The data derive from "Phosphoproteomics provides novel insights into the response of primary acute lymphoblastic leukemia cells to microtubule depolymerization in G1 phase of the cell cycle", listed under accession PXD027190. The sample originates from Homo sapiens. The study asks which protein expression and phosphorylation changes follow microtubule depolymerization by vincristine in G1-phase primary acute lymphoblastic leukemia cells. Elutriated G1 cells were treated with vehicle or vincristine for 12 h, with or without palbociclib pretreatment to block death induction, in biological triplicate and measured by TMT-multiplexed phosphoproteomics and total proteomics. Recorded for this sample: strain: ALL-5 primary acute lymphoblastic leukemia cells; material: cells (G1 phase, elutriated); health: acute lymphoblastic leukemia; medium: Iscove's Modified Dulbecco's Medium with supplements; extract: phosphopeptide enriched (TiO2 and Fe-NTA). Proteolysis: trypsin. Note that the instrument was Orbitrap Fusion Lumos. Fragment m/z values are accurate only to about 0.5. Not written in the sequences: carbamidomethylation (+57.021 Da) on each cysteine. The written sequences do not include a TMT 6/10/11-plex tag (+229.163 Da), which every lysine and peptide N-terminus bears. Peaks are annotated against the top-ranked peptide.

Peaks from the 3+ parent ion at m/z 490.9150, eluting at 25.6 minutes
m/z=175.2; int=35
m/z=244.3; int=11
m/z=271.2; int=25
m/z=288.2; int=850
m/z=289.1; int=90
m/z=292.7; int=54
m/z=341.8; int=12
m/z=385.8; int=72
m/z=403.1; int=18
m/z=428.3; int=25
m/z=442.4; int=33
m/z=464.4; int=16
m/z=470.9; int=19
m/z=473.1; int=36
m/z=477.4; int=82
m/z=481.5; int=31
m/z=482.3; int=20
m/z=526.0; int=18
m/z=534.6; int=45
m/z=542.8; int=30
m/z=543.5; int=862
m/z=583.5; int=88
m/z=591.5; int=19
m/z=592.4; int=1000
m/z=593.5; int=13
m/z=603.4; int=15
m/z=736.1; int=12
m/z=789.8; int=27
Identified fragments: y(1) +R at 175.2; y(2) +I at 288.2; y(5) +ISD at 603.4; b(7)(2+) at 592.4; y(2)-NH3 at 271.2; b(3)-H3PO4(2+) at 292.7; b(4)-H3PO4(2+) at 385.8; b(5)-H3PO4(2+) at 442.4; b(7)-H2O(2+) at 583.5; y(8)(2+) or b(7)-H3PO4(2+) at 543.5
Leading candidate: RES[Phospho]WISDIR
Posterior probability: 99%
PTMs: phosphorylation on S3
Molecular formula: C58[13C]4H101N17[15N]O21P
Monoisotopic mass: 1469.7231 Da
Error: +0.1 ppm
Matched intensity: 85%
Cleavages seen: 3 of 8
Protein match: Coronin-7 (CORO7, P57737)
Residues whose order the peaks leave open: R1-W4, I5-D7